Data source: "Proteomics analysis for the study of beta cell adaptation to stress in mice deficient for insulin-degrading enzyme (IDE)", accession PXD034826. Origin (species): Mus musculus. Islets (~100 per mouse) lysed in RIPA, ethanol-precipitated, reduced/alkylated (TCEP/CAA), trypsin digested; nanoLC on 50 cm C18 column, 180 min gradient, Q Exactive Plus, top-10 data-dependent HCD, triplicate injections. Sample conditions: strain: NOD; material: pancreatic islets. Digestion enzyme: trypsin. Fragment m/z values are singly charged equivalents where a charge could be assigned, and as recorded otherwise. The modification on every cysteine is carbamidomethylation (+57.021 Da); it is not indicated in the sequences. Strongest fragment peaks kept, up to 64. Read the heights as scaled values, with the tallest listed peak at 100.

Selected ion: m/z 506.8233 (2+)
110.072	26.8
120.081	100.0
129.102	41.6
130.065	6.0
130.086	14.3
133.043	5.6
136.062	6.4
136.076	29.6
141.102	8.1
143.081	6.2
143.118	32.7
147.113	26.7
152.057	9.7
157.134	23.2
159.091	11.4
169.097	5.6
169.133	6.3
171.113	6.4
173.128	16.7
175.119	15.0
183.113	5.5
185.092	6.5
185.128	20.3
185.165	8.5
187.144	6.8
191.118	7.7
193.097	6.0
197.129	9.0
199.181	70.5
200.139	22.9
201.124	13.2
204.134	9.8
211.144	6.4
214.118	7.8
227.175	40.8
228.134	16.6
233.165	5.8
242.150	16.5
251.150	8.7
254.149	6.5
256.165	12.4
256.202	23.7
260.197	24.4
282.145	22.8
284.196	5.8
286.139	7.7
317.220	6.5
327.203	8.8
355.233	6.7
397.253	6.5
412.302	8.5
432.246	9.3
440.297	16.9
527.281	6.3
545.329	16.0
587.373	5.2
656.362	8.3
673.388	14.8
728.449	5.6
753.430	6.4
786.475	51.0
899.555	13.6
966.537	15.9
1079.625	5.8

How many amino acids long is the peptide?
9 amino acid residues.

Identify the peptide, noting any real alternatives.
1) ILLQIGDIK (very strong)

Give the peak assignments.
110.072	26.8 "?"
120.081	100.0 "?"
129.102	41.6 "y1-H2O"
130.065	6.0 "?"
130.086	14.3 "y1-NH3"
133.043	5.6 "?"
136.062	6.4 "?"
136.076	29.6 "?"
141.102	8.1 "?"
143.081	6.2 "?"
143.118	32.7 "?"
147.113	26.7 "y1"
152.057	9.7 "?"
157.134	23.2 "?"
159.091	11.4 "?"
169.097	5.6 "?"
169.133	6.3 "?"
171.113	6.4 "?"
173.128	16.7 "?"
175.119	15.0 "?"
183.113	5.5 "?"
185.092	6.5 "?"
185.128	20.3 "?"
185.165	8.5 "?"
187.144	6.8 "?"
191.118	7.7 "?"
193.097	6.0 "?"
197.129	9.0 "?"
199.181	70.5 "a2"
200.139	22.9 "?"
201.124	13.2 "?"
204.134	9.8 "?"
211.144	6.4 "?"
214.118	7.8 "?"
227.175	40.8 "b2"
228.134	16.6 "?"
233.165	5.8 "?"
242.150	16.5 "?"
251.150	8.7 "?"
254.149	6.5 "?"
256.165	12.4 "?"
256.202	23.7 "?"
260.197	24.4 "y2"
282.145	22.8 "?"
284.196	5.8 "?"
286.139	7.7 "int(IGD)"
317.220	6.5 "?"
327.203	8.8 "?"
355.233	6.7 "int(LLQ)"
397.253	6.5 "?"
412.302	8.5 "?"
432.246	9.3 "y4"
440.297	16.9 "?"
527.281	6.3 "?"
545.329	16.0 "y5"
587.373	5.2 "?"
656.362	8.3 "y6-NH3"
673.388	14.8 "y6"
728.449	5.6 "?"
753.430	6.4 "?"
786.475	51.0 "y7"
899.555	13.6 "y8"
966.537	15.9 "?"
1079.625	5.8 "?"

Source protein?
Trafficking protein particle complex subunit 12 (Trappc12, Q8K2L8), residues 651 to 659.